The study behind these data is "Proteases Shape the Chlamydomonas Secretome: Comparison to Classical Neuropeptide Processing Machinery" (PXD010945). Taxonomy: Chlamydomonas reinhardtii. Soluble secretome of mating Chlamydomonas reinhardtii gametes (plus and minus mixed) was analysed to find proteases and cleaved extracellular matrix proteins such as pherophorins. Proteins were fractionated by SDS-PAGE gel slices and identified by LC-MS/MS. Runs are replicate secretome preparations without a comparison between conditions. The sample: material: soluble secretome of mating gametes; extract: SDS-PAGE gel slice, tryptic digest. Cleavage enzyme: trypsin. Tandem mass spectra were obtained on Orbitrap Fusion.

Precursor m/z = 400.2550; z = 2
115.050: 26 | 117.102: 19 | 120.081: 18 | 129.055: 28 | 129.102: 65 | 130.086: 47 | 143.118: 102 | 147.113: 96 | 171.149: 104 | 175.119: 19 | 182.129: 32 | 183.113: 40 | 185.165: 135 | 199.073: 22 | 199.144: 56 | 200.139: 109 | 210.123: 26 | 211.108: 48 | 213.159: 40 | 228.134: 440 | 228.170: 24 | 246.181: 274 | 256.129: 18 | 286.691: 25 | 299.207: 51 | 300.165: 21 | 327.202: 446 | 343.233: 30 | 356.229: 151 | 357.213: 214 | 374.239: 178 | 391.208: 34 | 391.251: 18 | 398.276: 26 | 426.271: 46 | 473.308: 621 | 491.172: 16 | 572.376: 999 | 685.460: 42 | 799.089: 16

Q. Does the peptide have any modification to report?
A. No, none.

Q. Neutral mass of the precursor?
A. 798.495 Da; that is (m/z − 1.00728) times 2.

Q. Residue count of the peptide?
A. The peptide has 8 residues.

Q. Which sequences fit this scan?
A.
1. GGIVVQVK	near certain, 99%

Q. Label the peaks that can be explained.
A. 115.05 b2 | 129.10 y1-H2O | 130.09 y1-NH3 | 147.11 y1 | 171.15 internal VV-CO | 185.17 internal IV-CO | 199.14 internal VV | 200.14 a3 | 210.12 b3-H2O | 213.16 internal IV | 228.13 b3 | 228.17 y2-H2O | 246.18 y2 | 286.69 y5 2+ | 299.21 a4 | 327.20 b4 | 343.23 y6 2+ | 356.23 y3-H2O | 357.21 y3-NH3 | 374.24 y3 | 391.25 prec-H2O 2+ | 398.28 a5 | 426.27 b5 | 473.31 y4 | 572.38 y5 | 685.46 y6